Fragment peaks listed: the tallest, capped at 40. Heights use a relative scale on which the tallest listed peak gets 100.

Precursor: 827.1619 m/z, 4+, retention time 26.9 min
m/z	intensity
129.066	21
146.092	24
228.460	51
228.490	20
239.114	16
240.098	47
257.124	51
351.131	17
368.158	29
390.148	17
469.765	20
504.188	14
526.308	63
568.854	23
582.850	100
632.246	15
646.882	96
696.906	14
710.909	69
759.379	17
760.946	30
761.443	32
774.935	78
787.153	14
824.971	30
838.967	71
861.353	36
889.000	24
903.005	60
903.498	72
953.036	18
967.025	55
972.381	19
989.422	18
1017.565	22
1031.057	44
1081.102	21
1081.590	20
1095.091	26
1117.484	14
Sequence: RRQQQQLLIQQQQQQQQQQTQQNHM(ox)S
Reliability: secure
Modifications: oxidation on M25
Elemental formula: C132H221N51O47S
Monoisotopic mass: 3304.6192 Da
Precursor error: -0.2 ppm
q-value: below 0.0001
Taxon: Homo sapiens
Measured neutral mass: 3304.618 Da
Peaks accounted for: y3 at 390.148; y4 at 504.188; y5 at 632.246; y7 at 861.353; y8 at 989.422; y9 at 1117.484; b7 2+ at 469.765; b8 2+ at 526.308; b9 2+ at 582.850; b10 2+ at 646.882; b11 2+ at 710.909; b12 2+ at 774.935; b13 2+ at 838.967; b14 2+ at 903.005; b15 2+ at 967.025; b16 2+ at 1031.057; b17 2+ at 1095.091; y8-NH3 at 972.381; QQ internal at 257.124

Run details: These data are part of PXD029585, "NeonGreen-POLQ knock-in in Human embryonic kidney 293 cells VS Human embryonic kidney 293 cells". The sample was sourced from Homo sapiens. Sample details: strain: HEK-293T; material: nuclear extract; extract: mNeonGreen-Trap immunoprecipitation. Enzyme: trypsin. These are HCD spectra acquired on Orbitrap Exploris 480.